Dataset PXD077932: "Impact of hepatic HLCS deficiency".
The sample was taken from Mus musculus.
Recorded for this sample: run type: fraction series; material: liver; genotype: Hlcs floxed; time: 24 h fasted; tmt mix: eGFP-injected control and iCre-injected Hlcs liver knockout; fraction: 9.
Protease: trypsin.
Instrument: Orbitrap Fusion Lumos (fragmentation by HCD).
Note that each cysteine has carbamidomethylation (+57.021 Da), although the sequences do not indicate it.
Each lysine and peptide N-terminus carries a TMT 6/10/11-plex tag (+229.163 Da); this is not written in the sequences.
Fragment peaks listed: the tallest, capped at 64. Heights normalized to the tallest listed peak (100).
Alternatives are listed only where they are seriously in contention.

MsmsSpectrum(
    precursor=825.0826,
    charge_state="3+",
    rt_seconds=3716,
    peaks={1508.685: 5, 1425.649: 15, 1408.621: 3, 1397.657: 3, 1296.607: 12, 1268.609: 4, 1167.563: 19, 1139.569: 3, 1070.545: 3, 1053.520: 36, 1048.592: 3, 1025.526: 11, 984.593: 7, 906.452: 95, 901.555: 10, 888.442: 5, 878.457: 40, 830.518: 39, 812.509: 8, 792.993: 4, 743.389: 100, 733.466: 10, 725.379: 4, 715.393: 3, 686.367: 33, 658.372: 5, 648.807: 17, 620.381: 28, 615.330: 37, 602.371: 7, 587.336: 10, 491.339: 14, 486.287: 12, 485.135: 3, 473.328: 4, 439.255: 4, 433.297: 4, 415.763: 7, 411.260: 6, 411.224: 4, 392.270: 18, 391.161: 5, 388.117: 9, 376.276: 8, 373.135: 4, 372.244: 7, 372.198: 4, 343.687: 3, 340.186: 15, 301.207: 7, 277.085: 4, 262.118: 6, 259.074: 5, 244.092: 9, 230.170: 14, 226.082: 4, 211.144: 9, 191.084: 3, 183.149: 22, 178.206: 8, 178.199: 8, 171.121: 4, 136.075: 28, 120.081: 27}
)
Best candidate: unknown